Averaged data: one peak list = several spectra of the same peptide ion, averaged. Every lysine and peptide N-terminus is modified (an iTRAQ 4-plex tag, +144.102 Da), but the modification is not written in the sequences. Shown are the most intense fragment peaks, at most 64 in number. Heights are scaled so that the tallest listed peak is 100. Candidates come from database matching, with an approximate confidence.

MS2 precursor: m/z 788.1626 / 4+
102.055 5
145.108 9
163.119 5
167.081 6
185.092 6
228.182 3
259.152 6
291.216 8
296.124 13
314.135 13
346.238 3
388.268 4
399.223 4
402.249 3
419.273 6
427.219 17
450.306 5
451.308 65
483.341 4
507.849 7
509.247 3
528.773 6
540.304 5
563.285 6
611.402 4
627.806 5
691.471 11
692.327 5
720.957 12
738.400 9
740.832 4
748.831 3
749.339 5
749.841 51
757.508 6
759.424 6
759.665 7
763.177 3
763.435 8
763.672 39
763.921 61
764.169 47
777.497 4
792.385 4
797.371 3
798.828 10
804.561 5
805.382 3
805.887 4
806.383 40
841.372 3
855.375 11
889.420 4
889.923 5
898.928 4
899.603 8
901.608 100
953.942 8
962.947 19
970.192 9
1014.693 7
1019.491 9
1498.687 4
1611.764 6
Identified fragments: y1 +K 291.216; y2 +Q 419.273; y3 +K 691.471; y3++ 346.238; y4 +L 804.561; y5 +P 901.608; y5++ 451.308; y6 +I 1014.693; y6++ 507.849; y10++ 720.957; y11++ +I 777.497; b1 +N 259.152; b3 +SY 509.247; b7++ 528.773; b11++ 798.828; b12++ +I 855.375; y2-NH3 402.249; b8-H3PO4++ 563.285; b9-H3PO4++ 627.806; b10-H3PO4++ 692.327; b11-H3PO4 1498.687; b11-H3PO4++ 749.841; b12-H3PO4 1611.764; b12-H3PO4++ 806.383; b15-H3PO4++ 962.947; b16-H3PO4++ 1019.491; parent-H3PO4++++ 763.672; internal-PS-H2O 167.081; internal-PS 185.092; internal-PSE-H2O 296.124; internal-PSE 314.135; internal-IPSE 427.219; internal-PLK 483.341; internal-PSELI 540.304; internal-PLKQ 611.402; immonium E 102.055; cleaved tag 145.108; parent-H3PO4++++ M+1 763.921; parent-H3PO4++++ M+2 764.169
Candidate sequences: {"NSYSGMKS[+79.9663]EEDIPSELIPLKQK": "moderate, 75%", "NSYS[+79.9663]GMKSEEDIPSELIPLKQK": "very weak, 20%"}
Protein: Coagulation factor V (F5, O88783)
Species: Mus musculus

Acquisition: The sample derives from Mus musculus. For these spectra the fragmentation method was HCD.